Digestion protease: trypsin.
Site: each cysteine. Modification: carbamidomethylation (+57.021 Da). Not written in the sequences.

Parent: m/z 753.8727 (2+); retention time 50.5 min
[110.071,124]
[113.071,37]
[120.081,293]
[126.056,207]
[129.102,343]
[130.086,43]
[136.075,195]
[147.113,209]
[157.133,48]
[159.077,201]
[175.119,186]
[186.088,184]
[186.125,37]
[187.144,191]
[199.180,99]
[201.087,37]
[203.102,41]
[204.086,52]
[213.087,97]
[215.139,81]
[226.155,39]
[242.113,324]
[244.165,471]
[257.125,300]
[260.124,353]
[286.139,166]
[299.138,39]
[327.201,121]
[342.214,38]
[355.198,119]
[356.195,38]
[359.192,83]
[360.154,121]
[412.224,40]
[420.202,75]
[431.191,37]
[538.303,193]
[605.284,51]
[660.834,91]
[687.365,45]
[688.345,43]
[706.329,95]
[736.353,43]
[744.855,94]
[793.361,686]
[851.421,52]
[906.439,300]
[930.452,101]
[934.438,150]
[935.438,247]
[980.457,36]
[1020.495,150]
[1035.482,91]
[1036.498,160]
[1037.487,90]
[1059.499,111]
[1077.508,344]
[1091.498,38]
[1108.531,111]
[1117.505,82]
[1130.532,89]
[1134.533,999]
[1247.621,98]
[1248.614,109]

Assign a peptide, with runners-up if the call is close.
SATIGGNISTNAGGMR (confident)

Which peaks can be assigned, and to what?
159.077 (b_2); 175.119 (y_1); 186.088 (internal-NA); 187.144 (internal-TI-CO); 215.139 (internal-TI); 242.113 (b_3-H2O); 260.124 (b_3); 355.198 (b_4-H2O); 412.224 (b_5-H2O); 420.202 (y_4); 605.284 (y_6); 706.329 (y_7); 793.361 (y_8); 906.439 (y_9); 1020.495 (y_10); 1059.499 (y_11-H2O); 1077.508 (y_11); 1117.505 (y_12-NH3); 1134.533 (y_12); 1247.621 (y_13); 1248.614 (y_13 13C)

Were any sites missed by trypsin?
None were missed.